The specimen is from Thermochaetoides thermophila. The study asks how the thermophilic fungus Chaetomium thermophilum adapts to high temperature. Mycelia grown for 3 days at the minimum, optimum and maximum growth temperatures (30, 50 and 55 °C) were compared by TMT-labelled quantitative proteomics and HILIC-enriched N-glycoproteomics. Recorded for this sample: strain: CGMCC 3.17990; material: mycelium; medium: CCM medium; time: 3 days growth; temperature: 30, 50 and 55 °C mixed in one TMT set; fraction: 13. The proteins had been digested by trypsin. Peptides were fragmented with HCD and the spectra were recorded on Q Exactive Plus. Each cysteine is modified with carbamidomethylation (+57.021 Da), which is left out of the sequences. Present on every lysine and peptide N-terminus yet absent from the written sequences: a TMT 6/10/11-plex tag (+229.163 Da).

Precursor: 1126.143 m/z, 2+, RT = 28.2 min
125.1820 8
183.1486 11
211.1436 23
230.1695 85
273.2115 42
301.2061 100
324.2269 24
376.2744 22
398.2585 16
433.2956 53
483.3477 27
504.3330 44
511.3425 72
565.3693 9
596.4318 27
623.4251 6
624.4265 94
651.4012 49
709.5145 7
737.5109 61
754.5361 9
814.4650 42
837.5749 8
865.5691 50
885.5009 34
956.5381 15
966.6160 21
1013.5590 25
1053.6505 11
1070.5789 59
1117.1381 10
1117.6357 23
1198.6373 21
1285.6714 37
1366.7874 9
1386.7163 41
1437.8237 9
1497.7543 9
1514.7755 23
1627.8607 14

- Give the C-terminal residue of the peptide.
  It is lysine (K).

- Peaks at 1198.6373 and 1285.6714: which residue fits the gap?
  Subtraction gives 87.0341, which matches the residue mass of serine (S) (87.0320).

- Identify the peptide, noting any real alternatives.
  APIILQTSQGGAAYFAGK 99%

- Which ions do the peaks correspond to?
  y(1) (376.2744) | y(2) (433.2956) | y(3) (504.3330) | y(4) (651.4012) | y(5) (814.4650) | y(6) (885.5009) | y(7) (956.5381) | y(8) (1013.5590) | y(9) (1070.5789) | y(10) (1198.6373) | y(11) (1285.6714) | y(12) (1386.7163) | y(13) (1514.7755) | y(14) (1627.8607) | b(1) (301.2061) | b(2) (398.2585) | b(3) (511.3425) | b(4) (624.4265) | b(5) (737.5109) | b(6) (865.5691) | b(7) (966.6160) | b(8) (1053.6505) | b(12) (1366.7874) | b(13) (1437.8237) | y(13)-NH3 (1497.7543) | a(1) (273.2115) | a(3) (483.3477) | a(4) (596.4318) | a(5) (709.5145) | a(6) (837.5749) | prec-H2O++ (1117.1381) | prec-NH3++ (1117.6357) | int PI-CO (183.1486) | int PI (211.1436) | int PII (324.2269) | int PIILQ (565.3693) | intact tag (230.1695)